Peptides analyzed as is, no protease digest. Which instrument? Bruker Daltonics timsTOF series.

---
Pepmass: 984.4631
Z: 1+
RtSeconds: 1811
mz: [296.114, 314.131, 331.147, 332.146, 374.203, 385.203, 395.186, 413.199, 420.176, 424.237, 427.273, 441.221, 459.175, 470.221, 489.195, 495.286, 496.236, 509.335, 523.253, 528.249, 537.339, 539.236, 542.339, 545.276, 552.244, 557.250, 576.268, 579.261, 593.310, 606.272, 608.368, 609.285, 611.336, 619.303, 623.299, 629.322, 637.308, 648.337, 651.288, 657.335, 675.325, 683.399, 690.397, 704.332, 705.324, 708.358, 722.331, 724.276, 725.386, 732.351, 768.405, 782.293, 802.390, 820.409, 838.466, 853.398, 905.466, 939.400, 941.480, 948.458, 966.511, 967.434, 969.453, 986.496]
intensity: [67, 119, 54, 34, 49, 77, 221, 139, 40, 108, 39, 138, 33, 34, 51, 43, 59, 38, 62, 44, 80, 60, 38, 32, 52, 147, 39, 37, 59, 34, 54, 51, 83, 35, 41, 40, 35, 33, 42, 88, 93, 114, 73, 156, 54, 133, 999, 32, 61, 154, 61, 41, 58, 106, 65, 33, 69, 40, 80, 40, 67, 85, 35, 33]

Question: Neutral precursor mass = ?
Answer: Using (m/z − 1.00728) × 1, the mass is 983.456 Da.

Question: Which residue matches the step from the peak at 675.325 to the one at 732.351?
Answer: The gap comes to 57.026. The residue that fits is glycine (G), residue mass 57.021.

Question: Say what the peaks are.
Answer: 496.236 = y5, 722.331 = y7, 576.268 = b5, 675.325 = b6, 732.351 = b7, 967.434 = precursor-17, 314.131 = int PES, 413.199 = int VPES, 470.221 = int PESVG, 557.250 = int PESVGS

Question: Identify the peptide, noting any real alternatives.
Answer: YVPESVGSF (98%)

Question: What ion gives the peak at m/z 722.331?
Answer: Peak m/z 722.331 -> y7: the last 7 residues (PESVGSF), charge 1+.

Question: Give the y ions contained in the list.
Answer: y5 and y7.

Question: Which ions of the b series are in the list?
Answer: b5, b6 and b7.